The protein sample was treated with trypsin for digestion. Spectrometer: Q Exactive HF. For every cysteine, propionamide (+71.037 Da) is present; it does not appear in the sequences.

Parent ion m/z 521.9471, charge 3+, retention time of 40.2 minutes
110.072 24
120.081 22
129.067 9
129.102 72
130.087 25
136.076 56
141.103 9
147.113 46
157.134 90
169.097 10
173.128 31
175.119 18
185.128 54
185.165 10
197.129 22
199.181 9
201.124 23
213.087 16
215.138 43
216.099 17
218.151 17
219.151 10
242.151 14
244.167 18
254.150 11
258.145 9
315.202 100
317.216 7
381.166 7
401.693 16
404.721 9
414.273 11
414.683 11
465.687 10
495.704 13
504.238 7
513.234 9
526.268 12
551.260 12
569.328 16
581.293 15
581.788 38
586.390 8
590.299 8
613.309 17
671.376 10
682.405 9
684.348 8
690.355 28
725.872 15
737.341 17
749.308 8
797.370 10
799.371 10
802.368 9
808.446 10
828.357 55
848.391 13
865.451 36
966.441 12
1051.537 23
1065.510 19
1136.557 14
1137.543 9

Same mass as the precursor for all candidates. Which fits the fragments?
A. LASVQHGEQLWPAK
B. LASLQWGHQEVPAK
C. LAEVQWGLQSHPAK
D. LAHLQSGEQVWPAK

Candidate B: LASLQWGHQEVPAK. b and y ions matched to peaks: 6 for A, 14 for B, 6 for C and 6 for D.

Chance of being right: 0.99
Assigned peaks: y3 315.202; a2 157.134; y1-H2O 129.102; b2 185.128; y1 147.113; y10-NH3^2+ 581.788; y8 865.451; y12^2+ 690.355; y1-NH3 130.087; imm. H 110.072; y9 1051.537; y2-NH3 201.124; internal-VP 197.129; a3 244.167; y2 218.151; y10-H2O^2+ 581.293; y13^2+ 725.872; internal-LQ 242.151; y9^2+ 526.268; y4 414.273; b3-H2O 254.150; internal-PA 169.097; y7 808.446; y6 671.376; internal-PA-CO 141.103; y7^2+ 404.721; y10^2+ 590.299; internal-WGH 381.166